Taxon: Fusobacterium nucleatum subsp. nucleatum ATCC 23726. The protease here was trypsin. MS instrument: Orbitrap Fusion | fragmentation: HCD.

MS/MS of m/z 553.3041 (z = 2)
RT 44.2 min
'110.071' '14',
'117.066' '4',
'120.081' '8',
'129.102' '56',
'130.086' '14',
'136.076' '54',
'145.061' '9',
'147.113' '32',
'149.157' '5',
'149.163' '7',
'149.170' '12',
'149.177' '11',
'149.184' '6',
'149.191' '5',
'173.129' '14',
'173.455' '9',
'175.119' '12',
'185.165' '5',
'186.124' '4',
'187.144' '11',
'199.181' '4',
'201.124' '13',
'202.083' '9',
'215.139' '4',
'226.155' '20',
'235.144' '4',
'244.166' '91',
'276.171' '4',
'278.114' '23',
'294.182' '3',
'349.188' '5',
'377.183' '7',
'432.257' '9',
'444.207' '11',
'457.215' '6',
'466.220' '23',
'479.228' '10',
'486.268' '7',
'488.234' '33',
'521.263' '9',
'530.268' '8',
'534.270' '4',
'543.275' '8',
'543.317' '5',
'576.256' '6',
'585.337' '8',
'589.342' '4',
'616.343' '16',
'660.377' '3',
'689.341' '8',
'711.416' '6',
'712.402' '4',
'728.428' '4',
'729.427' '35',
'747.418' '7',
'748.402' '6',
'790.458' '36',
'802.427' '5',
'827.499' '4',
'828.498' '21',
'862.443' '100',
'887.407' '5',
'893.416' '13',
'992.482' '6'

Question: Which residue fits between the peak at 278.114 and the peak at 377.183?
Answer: Difference 99.069, in line with valine (V) (residue mass 99.068).

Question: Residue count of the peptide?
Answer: Length: 10 residues.

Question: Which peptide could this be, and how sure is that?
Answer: GGYVLTRDPK
Confidence: high

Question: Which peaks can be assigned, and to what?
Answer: 862.443 -> b8, 244.166 -> y2, 129.102 -> y1-H2O, 136.076 -> immonium Y, 729.427 -> y6, 147.113 -> y1, 278.114 -> b3, 828.498 -> y7, 226.155 -> y2-H2O, 616.343 -> y5, 130.086 -> y1-NH3, 187.144 -> int LT-CO, 486.268 -> int LTRD, 377.183 -> b4, 747.418 -> b7, 711.416 -> y6-H2O, 349.188 -> a4, 215.139 -> int LT, 712.402 -> y6-NH3